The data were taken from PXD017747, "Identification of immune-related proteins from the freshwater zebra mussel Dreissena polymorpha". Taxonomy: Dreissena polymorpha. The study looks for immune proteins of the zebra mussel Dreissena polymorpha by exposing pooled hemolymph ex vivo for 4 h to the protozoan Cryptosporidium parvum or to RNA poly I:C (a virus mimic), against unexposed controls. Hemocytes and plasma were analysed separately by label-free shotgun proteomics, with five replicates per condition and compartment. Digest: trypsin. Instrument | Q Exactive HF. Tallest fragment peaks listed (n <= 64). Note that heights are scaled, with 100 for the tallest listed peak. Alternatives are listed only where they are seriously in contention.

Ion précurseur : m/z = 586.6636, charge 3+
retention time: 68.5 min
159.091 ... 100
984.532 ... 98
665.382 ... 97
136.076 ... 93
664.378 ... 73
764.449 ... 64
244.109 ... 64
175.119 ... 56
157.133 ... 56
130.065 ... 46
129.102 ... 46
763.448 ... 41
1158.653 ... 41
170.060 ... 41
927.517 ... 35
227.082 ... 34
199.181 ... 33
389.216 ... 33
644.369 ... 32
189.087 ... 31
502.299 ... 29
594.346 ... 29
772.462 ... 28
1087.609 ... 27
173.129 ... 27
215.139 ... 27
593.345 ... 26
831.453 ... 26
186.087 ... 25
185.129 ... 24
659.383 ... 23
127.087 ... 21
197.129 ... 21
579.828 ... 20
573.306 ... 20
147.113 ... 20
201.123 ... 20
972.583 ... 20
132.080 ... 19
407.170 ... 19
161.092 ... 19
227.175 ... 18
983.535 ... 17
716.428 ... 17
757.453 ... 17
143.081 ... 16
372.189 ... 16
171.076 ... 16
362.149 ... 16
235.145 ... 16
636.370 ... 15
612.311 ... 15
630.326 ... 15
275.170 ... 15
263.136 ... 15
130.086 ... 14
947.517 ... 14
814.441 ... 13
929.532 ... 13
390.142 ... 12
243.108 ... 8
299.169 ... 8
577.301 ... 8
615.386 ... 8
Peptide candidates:
1) STGQIIADSILNLKER: near certain
Molecular formula: C75H132N22O26 | Monoisotopic mass: 1756.9683 Da | Mass error: +0.4 ppm | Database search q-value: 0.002 | Protein's organism: Dreissena polymorpha
Annotated peaks: a2 161.09 | b2-H2O 171.08 | y1 175.12 | b2 189.09 | y10++ 579.83 | y11++ 636.37 | y5 659.38 | y6 772.46 | y8 972.58 | y9 1087.61 | y10 1158.65
Probable co-eluting peptide: WGYVAFTAVR, charge 2, m/z 585.31; its peaks: b2 244.11 | b3 407.17 | y5 593.35 | y6 664.38 | y7 763.45 | y9 983.54